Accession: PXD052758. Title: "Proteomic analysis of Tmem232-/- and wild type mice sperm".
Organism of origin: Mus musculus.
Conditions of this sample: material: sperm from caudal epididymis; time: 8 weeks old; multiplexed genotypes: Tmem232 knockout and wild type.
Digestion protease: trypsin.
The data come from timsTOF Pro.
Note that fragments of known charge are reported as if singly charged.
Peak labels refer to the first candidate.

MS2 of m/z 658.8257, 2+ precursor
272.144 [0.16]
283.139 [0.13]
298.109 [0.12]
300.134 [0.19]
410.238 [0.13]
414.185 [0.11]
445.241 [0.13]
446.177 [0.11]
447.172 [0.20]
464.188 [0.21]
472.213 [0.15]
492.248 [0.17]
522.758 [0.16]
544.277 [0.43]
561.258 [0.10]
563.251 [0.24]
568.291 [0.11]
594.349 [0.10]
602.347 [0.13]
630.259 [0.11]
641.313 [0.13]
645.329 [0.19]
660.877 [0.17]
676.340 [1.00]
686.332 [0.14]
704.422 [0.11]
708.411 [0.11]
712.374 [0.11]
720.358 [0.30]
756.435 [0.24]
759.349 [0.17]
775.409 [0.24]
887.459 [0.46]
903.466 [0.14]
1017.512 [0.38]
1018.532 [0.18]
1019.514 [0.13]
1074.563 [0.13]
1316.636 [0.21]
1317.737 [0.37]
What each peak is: a2 at 272.144, b2 at 300.134, b3 at 414.185, y3-H2O at 446.177, y3-NH3 at 447.172, y3 at 464.188, y4 at 563.251, b5 at 641.313, y5 at 676.340, y6 at 775.409, y7 at 903.466, y8 at 1017.512, precursor at 1316.636
Match: [+26.0157]-IC[+57.0215]NQVLVC[+57.0215]ER
P(correct): 85%
Modified residues: an acetaldehyde adduct on the N-terminus, carbamidomethylation on C2 and carbamidomethylation on C8
Monoisotopic mass: 1315.6377 Da
Bond coverage: 6 of 9
Species: Mus musculus
Measured neutral mass: 1315.637 Da